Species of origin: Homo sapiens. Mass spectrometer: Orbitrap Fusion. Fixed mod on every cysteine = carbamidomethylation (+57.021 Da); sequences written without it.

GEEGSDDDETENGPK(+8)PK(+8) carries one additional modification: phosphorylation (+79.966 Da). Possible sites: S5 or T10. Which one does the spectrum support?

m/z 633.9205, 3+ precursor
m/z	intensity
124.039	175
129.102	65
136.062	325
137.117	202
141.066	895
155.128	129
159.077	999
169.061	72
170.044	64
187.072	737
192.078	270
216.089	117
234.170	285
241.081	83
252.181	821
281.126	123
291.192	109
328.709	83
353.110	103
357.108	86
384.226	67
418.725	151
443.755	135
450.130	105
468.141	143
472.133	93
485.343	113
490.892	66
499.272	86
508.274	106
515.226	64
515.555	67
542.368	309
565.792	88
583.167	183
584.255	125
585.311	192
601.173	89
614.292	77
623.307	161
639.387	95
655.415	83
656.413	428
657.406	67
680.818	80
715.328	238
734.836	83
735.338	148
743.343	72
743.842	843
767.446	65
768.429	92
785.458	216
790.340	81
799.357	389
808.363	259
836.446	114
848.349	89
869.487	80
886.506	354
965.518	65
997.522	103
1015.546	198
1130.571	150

Supporting ion data: y11++ at 623.307, y8 at 886.506 and y9 at 1015.546. Fit: S5, not T10. Modification site S5, peptide GEEGS(ph)DDDETENGPK(+8)PK(+8).

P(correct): 0.99
Fragment matches:
159.077  a2
743.842  y14-H3PO4++
252.181  y2
187.072  b2
656.413  y6
886.506  y8
542.368  y5
234.170  y2-H2O
808.363  y15-H3PO4++
715.328  y13-H3PO4++
785.458  y7
137.117  y1-H2O
1015.546  y9
623.307  y11++
1130.571  y10
443.755  y8++
155.128  y1
485.343  y4
291.192  GPK(+8) internal
508.274  y9++
997.522  y9-H2O
639.387  y6-NH3
768.429  y7-NH3
848.349  y15-H2O++
565.792  y10++
499.272  y9-H2O++
328.709  y6++
869.487  y8-NH3
680.818  y12++
614.292  y11-H2O++
169.061  b2-H2O
384.226  y7-H2O++
657.406  y6 isotope
767.446  y7-H2O